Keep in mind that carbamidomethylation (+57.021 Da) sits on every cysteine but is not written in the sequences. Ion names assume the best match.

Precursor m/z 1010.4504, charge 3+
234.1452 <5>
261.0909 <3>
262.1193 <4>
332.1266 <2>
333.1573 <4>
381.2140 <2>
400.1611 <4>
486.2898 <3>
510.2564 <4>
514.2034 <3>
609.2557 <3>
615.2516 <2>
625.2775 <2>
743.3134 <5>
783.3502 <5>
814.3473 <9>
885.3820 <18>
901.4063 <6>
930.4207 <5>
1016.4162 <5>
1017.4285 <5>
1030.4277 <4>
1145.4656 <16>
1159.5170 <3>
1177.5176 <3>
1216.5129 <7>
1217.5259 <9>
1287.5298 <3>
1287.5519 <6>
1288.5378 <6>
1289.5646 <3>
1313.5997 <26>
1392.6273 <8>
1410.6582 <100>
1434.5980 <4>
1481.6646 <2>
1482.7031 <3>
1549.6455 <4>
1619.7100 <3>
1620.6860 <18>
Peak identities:
234.1452,y_2+
381.2140,y_3+
510.2564,y_4+
625.2775,y_5+
783.3502,y_7+
930.4207,y_8+
1159.5170,y_10+
1313.5997,y_12+
1410.6582,y_13+
1481.6646,y_14+
400.1611,b_3+
514.2034,b_4+
615.2516,b_5+
743.3134,b_6+
814.3473,b_7+
885.3820,b_8+
1016.4162,b_9+
1145.4656,b_10+
1216.5129,b_11+
1287.5519,b_12+
1434.5980,b_13+
1619.7100,b_15+
1392.6273,y_13-H2O+
261.0909,int(ME)
262.1193,int(FN)
332.1266,int(AME)
333.1573,int(AFN)
1017.4285,b_9+ iso1
1217.5259,b_11+ iso1
Peptide call: DFHNTQAAMEAAFNAPPGTQFSADEFSK
Reliability: 99%
Mods: none; Theoretical neutral mass: 3028.3298 Da; Error: -0.1 ppm; Explained intensity: 82%; Bond coverage: 21 of 27; Protein: Peroxisomal targeting signal receptor (SMACR_00490, A0A8S8ZX72); Location: 103-130; Protein's organism: Sordaria macrospora; Measured neutral mass: 3028.329 Da

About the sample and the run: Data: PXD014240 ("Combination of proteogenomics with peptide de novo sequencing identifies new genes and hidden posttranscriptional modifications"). Species of origin: Sordaria macrospora. Experimental condition: strain: R19027 (wild type); genotype: wild type; genome: PRJNA391581; material: mycelium; time: 7 days; medium: BMM liquid medium; method: trypsin digestion, pH 8. Digestion protease: trypsin.